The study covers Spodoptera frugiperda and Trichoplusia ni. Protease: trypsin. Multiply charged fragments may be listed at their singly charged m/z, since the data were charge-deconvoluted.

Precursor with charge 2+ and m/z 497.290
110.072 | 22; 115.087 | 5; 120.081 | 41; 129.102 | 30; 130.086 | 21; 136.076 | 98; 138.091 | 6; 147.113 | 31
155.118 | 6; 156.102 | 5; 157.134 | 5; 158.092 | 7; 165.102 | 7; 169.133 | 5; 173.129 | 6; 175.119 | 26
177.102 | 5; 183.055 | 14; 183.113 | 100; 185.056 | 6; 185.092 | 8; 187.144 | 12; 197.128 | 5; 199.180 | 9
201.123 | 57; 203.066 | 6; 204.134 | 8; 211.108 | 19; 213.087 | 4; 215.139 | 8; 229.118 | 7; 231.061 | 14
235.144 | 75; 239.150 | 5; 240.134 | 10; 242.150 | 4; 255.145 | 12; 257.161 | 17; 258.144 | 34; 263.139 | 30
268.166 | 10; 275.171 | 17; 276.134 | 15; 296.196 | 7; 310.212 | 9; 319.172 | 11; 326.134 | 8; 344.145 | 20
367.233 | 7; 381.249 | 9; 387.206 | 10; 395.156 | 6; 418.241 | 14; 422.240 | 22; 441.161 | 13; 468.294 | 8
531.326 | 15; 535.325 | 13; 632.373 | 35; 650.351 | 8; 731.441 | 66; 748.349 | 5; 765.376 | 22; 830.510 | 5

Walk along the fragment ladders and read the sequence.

Given a precursor m/z of 497.290 and a charge of 2+, the neutral mass equals 992.565 Da.

y ladder as read from the C-terminus, with water plus a proton (19.018) as the base:
y1 175.119: +156.101 = R
y3 319.172: +144.053 = possibly G + S (order not shown)
y4 418.241: +99.069 = V
y5 531.326: +113.085 = L/I
y6 632.373: +101.047 = T
y7 731.441: +99.068 = V
y8 830.510: +99.069 = V
Gap between the last y ion and the whole peptide (MH+): 163.06 = Y

Partial sequence: YVVTLV[144.053]R. L is written for L/I.

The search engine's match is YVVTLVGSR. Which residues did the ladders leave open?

144.053 = GS (calculated 144.053)
Calculated mass 992.565 Da; observed 992.565 Da.

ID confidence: very high, 99%
Peak annotations: 136.076 [imm. Y] | 158.092 [y1-NH3] | 175.119 [y1] | 235.144 [a2] | 257.161 [y5-H2O(2+)] | 263.139 [b2] | 319.172 [y3] | 418.241 [y4] | 531.326 [y5] | 632.373 [y6] | 731.441 [y7] | 830.510 [y8]